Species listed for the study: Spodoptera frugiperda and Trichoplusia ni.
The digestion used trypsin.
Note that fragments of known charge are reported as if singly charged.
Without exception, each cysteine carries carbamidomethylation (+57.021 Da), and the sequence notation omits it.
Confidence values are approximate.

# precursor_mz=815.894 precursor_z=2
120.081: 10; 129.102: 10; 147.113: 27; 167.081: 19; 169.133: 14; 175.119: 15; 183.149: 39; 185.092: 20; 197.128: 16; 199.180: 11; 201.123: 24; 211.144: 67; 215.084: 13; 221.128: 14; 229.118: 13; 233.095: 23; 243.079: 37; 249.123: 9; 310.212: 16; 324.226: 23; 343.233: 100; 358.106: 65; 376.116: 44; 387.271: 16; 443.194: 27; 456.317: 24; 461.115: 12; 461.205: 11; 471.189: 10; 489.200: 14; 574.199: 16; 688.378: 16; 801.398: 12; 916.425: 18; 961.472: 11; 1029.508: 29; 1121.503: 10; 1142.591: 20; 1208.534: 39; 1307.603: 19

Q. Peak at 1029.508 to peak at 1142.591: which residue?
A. Spacing 113.083 -> leucine or isoleucine (L/I), residue mass 113.084.

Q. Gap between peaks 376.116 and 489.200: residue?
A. Between the peaks lies a gap of 113.084, matching leucine or isoleucine (L/I), for which the residue mass is 113.084.

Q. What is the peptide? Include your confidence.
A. EMDIIIDDDDLPVK, very high, 99%

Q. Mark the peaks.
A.
- y1-H2O, 129.10
- y1, 147.11
- internal PV-CO, 169.13
- internal LP-CO, 183.15
- internal PV, 197.13
- internal DI-CO, 201.12
- internal LP, 211.14
- internal DI, 229.12
- a2, 233.10
- b2-H2O, 243.08
- internal LPV, 310.21
- y3, 343.23
- b3-H2O, 358.11
- b3, 376.12
- y4, 456.32
- internal DDDD, 461.12
- a4, 461.21
- b4-H2O, 471.19
- b4, 489.20
- y7, 801.40
- y8, 916.43
- y9, 1029.51
- y10, 1142.59

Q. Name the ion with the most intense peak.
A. The signal at m/z 343.233 is annotated y3: the last 3 residues (PVK), charge 1+.

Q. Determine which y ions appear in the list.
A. y1, y3, y4, y7, y8, y9 and y10.

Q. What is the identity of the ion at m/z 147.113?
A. At m/z 147.113: y1, corresponding to the last residue (K), charge 1+.